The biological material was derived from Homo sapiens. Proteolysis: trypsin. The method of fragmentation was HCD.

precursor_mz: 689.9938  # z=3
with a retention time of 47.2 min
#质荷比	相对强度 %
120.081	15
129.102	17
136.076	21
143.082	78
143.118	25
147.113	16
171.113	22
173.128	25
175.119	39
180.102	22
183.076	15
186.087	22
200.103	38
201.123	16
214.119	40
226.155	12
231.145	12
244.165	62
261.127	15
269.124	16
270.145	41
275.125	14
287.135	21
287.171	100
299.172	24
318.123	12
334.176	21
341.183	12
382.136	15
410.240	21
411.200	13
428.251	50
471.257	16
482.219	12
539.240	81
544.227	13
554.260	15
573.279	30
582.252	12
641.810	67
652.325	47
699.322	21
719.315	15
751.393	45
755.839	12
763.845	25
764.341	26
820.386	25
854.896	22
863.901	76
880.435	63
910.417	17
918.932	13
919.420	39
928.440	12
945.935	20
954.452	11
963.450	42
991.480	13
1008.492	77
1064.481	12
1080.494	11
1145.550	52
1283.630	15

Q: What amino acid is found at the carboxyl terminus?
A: Arginine, R.

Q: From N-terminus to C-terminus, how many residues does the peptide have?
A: Number of residues: 17.

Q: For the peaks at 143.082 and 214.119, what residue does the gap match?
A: gap=71.037; residue=alanine (A); residue mass=71.037

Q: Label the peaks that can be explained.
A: 175.12 (y1), 482.22 (y3), 539.24 (y4), 652.33 (y5), 751.39 (y6), 880.44 (y7), 1008.49 (y8), 1145.55 (y9), 573.28 (y9 2+), 641.81 (y10 2+), 699.32 (y11 2+), 763.85 (y12 2+), 820.39 (y13 2+), 863.90 (y14 2+), 963.45 (y16 2+), 143.08 (b1), 214.12 (b2), 318.12 (y2-NH3), 854.90 (y14-H2O 2+), 918.93 (y15-H2O 2+), 919.42 (y15-NH3 2+), 954.45 (y16-H2O 2+), 411.20 (b4-H2O), 143.12 (int IG-CO), 171.11 (int IG), 173.13 (int SI-CO), 200.10 (int AQ), 201.12 (int SI), 269.12 (int AQS-H2O), 275.13 (int HH), 287.14 (int AQS), 382.14 (int EDH), 120.08 (immonium F), 764.34 (y12 2+ isotope)

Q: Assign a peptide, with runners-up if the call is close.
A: (carb)-VAQSIEDHHQEVIGFC(cam)R, secure, 99%

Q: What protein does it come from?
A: Constitutive coactivator of PPAR-gamma-like protein 1 (FAM120A, Q9NZB2), residues 159 to 175.

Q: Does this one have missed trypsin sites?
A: No missed sites.

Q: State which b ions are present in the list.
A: b1 and b2.

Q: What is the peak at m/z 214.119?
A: Assignment for m/z 214.119: b2, i.e. the first 2 residues (VA), charge 1+.